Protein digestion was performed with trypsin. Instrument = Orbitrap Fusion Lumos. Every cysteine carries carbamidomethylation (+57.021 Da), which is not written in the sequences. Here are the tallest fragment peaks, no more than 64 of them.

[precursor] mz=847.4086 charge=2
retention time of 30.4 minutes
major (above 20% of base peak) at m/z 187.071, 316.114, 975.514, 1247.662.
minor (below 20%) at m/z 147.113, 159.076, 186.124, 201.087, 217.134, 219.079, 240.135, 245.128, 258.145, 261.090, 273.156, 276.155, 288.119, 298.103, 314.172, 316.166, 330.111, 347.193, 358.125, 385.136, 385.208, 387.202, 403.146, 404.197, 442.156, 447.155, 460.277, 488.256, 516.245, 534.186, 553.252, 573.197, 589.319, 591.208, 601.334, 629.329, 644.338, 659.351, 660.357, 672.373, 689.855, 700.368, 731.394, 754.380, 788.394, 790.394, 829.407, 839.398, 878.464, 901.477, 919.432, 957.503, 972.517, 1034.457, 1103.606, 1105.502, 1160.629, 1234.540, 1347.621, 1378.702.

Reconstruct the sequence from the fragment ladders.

The precursor appears at m/z 847.4086 with charge 2+; its neutral mass is 1692.803 Da.

y series, read from the C-terminus, starting from water plus a proton (19.018):
y1 147.113: +128.095 = K
y2 276.155: +129.042 = E
y3 347.193: +71.038 = A
y4 460.277: +113.084 = L/I
y5 589.319: +129.042 = E
y6 660.357: +71.038 = A
y7 731.394: +71.037 = A
y8 878.464: +147.070 = F
y9 975.514: +97.050 = P
y10 1103.606: +128.092 = K
y11 1160.629: +57.023 = G
y12 1247.662: +87.033 = S
y13 1378.702: +131.040 = M
Between the last y ion and the whole peptide (MH+): 315.11 = possibly E + W

b ladder from the N-terminus, baseline proton = 1.007:
b? 187.071: +186.064 = possibly W, or A + D, or E + G
b? 316.114: +129.043 = E
b? 447.155: +131.041 = M
b? 534.186: +87.031 = S
b? 591.208: +57.022 = G
b? 1034.457: +443.249 = an unresolved gap
b? 1105.502: +71.045 = A
b? 1234.540: +129.038 = E
b? 1347.621: +113.081 = L/I
Final b -> MH+ less water: 328.18 = an unresolved gap

Result: <gap 186.064>EMSGKPFAAELAEK, incomplete where a mass is shown. Any L could be I.

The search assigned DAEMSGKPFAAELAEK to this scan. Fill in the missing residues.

DA accounts for the 186.064 gap (calc. 186.064).
Peptide mass: 1692.803 Da (calculated).

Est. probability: 0.99
Peak annotations:
m/z 147.113: y(1)
m/z 159.076: a(2)
m/z 186.124: int. GK
m/z 187.071: b(2)
m/z 201.087: int. AE
m/z 217.134: int. PF-CO
m/z 219.079: int. MS
m/z 245.128: int. PF
m/z 258.145: y(2)-H2O
m/z 261.090: int. EM
m/z 273.156: int. SGK
m/z 276.155: y(2)
m/z 288.119: a(3)
m/z 298.103: b(3)-H2O
m/z 314.172: int. AEL
m/z 316.114: b(3)
m/z 316.166: int. PFA
m/z 347.193: y(3)
m/z 385.208: int. AAEL
m/z 387.202: int. PFAA
m/z 404.197: int. MSGK
m/z 447.155: b(4)
m/z 460.277: y(4)
m/z 488.256: y(9)++
m/z 516.245: int. PFAAE
m/z 534.186: b(5)
m/z 553.252: b(11)++
m/z 573.197: b(6)-H2O
m/z 589.319: y(5)
m/z 591.208: b(6)
m/z 629.329: int. PFAAEL
m/z 660.357: y(6)
m/z 689.855: y(13)++
m/z 731.394: y(7)
m/z 754.380: y(14)++
m/z 878.464: y(8)
m/z 957.503: y(9)-H2O
m/z 975.514: y(9)
m/z 1034.457: b(10)
m/z 1103.606: y(10)
m/z 1105.502: b(11)
m/z 1160.629: y(11)
m/z 1234.540: b(12)
m/z 1247.662: y(12)
m/z 1347.621: b(13)
m/z 1378.702: y(13)